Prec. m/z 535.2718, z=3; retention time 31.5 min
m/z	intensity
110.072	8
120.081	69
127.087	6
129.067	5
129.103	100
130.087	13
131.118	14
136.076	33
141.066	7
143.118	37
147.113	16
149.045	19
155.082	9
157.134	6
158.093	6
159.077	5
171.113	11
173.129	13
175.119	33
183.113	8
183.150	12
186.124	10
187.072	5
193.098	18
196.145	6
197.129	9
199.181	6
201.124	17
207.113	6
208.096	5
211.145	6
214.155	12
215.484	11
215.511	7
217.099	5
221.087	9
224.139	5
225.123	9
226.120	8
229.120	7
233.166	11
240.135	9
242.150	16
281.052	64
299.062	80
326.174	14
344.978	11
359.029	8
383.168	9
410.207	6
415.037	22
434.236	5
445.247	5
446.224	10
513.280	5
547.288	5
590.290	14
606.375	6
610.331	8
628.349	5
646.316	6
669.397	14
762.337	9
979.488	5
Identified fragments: y1+ = 175.119; y5+ = 590.290; y7+ = 762.337; b2+ = 242.150; y1-NH3+ = 158.093; b2-H2O+ = 224.139; b2-NH3+ = 225.123; a2+ = 214.155; imm F = 120.081
Match: LQPLDFKGN[Deamidated]AEQSR, tentative, 55%; none of these, tentative, 45%
Observed mass: 1602.794 Da

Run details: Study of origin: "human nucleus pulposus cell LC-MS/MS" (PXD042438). The sample under study is from Homo sapiens. The sample: material: nucleus pulposus cells; extract: co-immunoprecipitate, SDS-PAGE in-gel digest. The digesting enzyme was trypsin. Acquisition: HCD on Q Exactive.